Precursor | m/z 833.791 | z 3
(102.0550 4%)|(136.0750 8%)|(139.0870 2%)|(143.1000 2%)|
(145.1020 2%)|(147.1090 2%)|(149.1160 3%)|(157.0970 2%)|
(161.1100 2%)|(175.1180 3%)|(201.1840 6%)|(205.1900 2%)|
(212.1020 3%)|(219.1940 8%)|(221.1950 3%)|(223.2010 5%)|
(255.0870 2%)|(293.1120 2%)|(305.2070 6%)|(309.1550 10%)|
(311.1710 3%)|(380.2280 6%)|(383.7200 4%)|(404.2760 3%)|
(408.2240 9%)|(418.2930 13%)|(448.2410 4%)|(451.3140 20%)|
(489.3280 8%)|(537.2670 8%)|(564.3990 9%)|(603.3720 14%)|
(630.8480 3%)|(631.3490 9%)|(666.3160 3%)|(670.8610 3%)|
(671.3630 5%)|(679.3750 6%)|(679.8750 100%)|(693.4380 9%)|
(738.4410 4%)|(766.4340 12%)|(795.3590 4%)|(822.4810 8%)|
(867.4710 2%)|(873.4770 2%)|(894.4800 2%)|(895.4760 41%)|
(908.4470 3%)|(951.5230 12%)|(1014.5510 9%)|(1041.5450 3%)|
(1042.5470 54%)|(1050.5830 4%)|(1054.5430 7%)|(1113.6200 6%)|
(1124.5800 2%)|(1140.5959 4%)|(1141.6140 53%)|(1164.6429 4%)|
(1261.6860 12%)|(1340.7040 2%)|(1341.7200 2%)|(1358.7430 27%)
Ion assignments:
451.3140: y1 +K(itraq8)
564.3990: y2 +L
693.4380: y3 +E
822.4810: y4 +E
951.5230: y5 +E
1050.5830: y6 +V
1164.6429: y7 +N
1261.6860: y8 +P
631.3490: y8++
1358.7430: y9 +P
679.8750: y9++
867.4710: y12++ +EFV
1041.5450: y15++ +ANY
418.2930: b1 +(itraq8)-L
489.3280: b2 +A
603.3720: b3 +N
766.4340: b4 +Y
895.4760: b5 +E
1042.5470: b6 +F
1141.6140: b7 +V
1341.7200: y9-NH3
670.8610: y9-H2O++
671.3630: y9-NH3++
1124.5800: b7-NH3
738.4410: a4
1014.5510: a6
1113.6200: a7
212.1020: internal PN
293.1120: internal YE
309.1550: internal PPN
311.1710: internal PNV
408.2240: internal VPPN
537.2670: internal PPNVE
102.0550: imm. E
136.0750: imm. Y
Peptide call: (itraq8)-LANYEFVPPNVEEELK(itraq8) - 99%
PTMs: an iTRAQ 8-plex tag on the N-terminus and an iTRAQ 8-plex tag on K16; Elemental formula: C101[13C]14H179N25[15N]2O34; Explained intensity: 83%; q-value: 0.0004; Protein: Elongation factor G, mitochondrial (PHATRDRAFT_11189, B7FVU7); Location: 705-720; Observed mass: 2498.351 Da; Order not fixed by the main ion series: none

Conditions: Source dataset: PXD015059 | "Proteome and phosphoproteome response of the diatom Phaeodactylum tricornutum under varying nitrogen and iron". The specimen is from Phaeodactylum tricornutum. Experimental condition: material: cells. Proteins were digested with trypsin. Note that the instrument was LTQ Orbitrap Velos.